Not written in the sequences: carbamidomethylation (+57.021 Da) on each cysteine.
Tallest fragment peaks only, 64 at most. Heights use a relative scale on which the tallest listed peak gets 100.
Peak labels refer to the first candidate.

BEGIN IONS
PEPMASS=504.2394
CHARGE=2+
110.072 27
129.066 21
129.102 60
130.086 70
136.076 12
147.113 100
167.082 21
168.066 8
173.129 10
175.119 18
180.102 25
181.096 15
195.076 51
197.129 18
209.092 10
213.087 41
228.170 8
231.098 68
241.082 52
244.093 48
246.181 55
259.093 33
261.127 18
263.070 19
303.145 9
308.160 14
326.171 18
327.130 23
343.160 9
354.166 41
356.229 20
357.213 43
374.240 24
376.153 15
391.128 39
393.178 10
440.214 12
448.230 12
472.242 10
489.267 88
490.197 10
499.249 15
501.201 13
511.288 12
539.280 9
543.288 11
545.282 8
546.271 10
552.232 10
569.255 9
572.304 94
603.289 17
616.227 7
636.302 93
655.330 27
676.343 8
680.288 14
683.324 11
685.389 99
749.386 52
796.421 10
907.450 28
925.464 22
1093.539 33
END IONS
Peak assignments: y(1) +K (147.113); y(2) +V (246.181); y(3) +Q (374.240); y(4) +D (489.267); y(5) +M[Oxidation] (636.302); y(6) +L (749.386); b(2) +EE (259.093); y(1)-18 (129.102); y(1)-17 (130.086); y(2)-18 (228.170); y(3)-18 (356.229); y(3)-17 (357.213); y(4)-17 (472.242); y(5)-64 (572.304); y(6)-64 (685.389); b(2)-18 (241.082); b(3)-18 (354.166); b(4)-18 (501.201); b(5)-18 (616.227); a(2) (231.098); DQ internal (244.093); LM[Oxidation] internal (261.127); M[Oxidation]D internal (263.070); DQV internal (343.160); LM[Oxidation]D internal (376.153); M[Oxidation]DQ internal (391.128); M[Oxidation]DQV internal (490.197)
Candidate: EELM[Oxidation]DQVK (confidence 99%)
Elemental formula: C41H70N10O17S | Intensity explained: 65% | Bond coverage: 6 of 7 | Precursor neutral mass: 1006.464 Da | Order not fixed by the main ion series: none

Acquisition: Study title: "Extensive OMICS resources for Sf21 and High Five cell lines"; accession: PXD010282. The study's record names Spodoptera frugiperda and Trichoplusia ni. Sample conditions: strain: Sf21; material: cells; extract: tryptic peptides, high pH reversed-phase prefractionated; method: MaxQuant Andromeda peak list, HCD FTMS. Peptides were produced with trypsin as the protease. These are deconvoluted peaks, so an ion of higher charge, the precursor included, can appear at its 1+ m/z.